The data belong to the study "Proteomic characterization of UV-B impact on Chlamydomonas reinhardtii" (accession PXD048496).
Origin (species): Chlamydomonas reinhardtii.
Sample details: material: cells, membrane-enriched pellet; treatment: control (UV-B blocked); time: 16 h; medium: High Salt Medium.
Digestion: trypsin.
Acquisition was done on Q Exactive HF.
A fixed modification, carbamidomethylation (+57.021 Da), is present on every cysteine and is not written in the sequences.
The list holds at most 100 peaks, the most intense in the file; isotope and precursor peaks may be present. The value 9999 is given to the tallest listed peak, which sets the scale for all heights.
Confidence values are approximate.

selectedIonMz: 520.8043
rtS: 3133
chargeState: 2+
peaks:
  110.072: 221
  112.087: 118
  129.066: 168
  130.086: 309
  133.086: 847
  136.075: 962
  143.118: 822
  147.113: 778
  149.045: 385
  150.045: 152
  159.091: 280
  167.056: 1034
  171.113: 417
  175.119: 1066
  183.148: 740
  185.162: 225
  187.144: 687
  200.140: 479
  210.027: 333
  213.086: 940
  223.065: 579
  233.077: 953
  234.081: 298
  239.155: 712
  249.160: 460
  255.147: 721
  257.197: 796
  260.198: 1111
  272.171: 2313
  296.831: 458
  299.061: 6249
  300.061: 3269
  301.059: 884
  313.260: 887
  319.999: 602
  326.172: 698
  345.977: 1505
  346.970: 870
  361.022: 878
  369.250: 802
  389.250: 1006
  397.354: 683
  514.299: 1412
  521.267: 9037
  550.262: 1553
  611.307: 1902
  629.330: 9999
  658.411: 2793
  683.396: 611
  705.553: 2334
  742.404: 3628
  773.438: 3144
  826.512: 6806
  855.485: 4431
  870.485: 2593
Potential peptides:
* AVPDLIGDLK [0.98]
Elemental formula: C47H81N11O15; Intensity explained: 14%; Bond coverage: 5 of 9; Protein match: VWFA domain-containing protein (CHLRE_09g401900v5, A0A2K3DCR6); Location: 634-643; Protein's organism: Chlamydomonas reinhardtii; Observed mass: 1039.594 Da; Order taken from the database: A1-V2, L5-D8
Peak annotations: y7+ 773.438, y6+ 658.411, y8+ 870.485, y2+ 260.198, a2+ 143.118, y1+ 147.113, b2+ 171.113, y1-NH3+ 130.086